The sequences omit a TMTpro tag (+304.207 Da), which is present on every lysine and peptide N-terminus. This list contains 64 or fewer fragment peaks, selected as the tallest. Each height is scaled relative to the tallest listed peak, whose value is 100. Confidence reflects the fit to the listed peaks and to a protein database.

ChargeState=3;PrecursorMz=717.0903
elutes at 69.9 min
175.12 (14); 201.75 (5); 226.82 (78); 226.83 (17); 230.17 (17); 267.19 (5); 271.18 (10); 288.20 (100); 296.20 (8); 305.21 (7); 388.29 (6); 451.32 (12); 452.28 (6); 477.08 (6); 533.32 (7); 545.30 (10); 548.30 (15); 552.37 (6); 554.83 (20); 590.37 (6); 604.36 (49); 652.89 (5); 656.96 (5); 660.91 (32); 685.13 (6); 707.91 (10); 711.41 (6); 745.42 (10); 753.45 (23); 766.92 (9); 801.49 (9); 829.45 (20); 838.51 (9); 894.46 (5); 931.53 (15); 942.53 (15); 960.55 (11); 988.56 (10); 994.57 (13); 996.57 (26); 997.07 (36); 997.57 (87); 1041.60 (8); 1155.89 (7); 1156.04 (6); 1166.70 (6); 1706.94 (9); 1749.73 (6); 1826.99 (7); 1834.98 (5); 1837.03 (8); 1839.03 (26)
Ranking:
* GADKQVIGQVAADLR, probability 0.99
Modified residues: only the fixed ones
Molecular formula: C81[13C]14H163N23[15N]4O28
Monoisotopic mass: 2148.2512 Da
Matched intensity: 42%
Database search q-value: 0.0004
Neutral mass: 2148.249 Da
Identified fragments: 175.12 y1, 271.18 y2-NH3, 288.20 y2, 305.21 intact tag, 545.30 y5, 548.30 b3, 554.83 b5++, 604.36 b6++, 660.91 b7++, 711.41 parent-NH3+++, 753.45 b9++, 801.49 y12++, 829.45 y8, 838.51 b11++, 931.53 b13++, 942.53 y9, 1041.60 y10

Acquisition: Digested with trypsin. Instrument for these spectra: Orbitrap Fusion Lumos.